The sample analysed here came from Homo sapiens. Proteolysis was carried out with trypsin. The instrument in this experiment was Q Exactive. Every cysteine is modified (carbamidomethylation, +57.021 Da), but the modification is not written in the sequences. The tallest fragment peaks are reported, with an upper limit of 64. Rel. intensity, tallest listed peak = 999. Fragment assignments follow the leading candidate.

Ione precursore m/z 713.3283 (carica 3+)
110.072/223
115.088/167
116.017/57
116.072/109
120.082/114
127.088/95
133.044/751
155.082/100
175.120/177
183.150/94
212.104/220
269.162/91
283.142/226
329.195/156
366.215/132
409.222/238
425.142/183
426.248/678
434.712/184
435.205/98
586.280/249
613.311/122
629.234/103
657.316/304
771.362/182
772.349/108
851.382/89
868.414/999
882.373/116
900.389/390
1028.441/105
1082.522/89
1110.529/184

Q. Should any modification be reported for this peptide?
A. No modification to report.

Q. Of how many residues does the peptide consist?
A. Its length is 20 residues.

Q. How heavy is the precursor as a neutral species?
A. First m/z − 1.00728, then × 3: 2136.963 Da.

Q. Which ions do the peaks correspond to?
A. {"110.072": "imm(H)", "120.082": "imm(F)", "127.088": "int(PG-CO)", "133.044": "imm(C(cam))", "155.082": "int(PG)", "175.120": "y1+", "212.104": "int(PN)", "283.142": "int(PNA)", "329.195": "y3+", "409.222": "y4-NH3+", "425.142": "int(HDGD)", "426.248": "y4+", "434.712": "y8++", "586.280": "y5+", "613.311": "b6+", "657.316": "y6+", "771.362": "y7+", "851.382": "y8-NH3+", "868.414": "y8+", "882.373": "b9-H2O+", "900.389": "b9+", "1028.441": "y9+", "1110.529": "b11+"}

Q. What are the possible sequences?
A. GTIGFHDGDPLCPNACPPGR
Assignment confidence: 99%

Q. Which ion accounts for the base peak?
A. m/z 868.414 = y8+; the last 8 residues (PNACPPGR), charge 1+.